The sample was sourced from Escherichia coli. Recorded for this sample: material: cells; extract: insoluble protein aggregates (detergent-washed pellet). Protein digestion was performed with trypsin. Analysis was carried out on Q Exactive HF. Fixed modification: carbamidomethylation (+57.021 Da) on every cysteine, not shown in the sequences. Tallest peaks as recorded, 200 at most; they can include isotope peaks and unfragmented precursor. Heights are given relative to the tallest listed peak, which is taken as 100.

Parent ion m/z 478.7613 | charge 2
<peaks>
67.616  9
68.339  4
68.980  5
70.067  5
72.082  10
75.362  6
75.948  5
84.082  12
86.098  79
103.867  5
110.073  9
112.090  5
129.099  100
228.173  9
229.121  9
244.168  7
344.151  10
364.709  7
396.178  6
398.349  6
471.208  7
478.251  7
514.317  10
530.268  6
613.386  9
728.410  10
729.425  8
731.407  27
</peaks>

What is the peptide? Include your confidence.
1. LDDVNRPK: 0.99

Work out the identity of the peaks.
244.17 y2 | 514.32 y4 | 613.39 y5 | 728.41 y6 | 364.71 y6++ | 229.12 b2 | 344.15 b3 | 70.07 imm P | 72.08 imm V | 84.08 imm K-NH3 | 86.10 imm L/I | 112.09 imm R-NH3

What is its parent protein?
CDP-diacylglycerol--serine O-phosphatidyltransferase PssA (pssA, P23830), residues 200 to 207.

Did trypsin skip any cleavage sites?
The peptide contains none.

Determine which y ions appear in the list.
y2, y4, y5 and y6.

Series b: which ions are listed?
b2 and b3.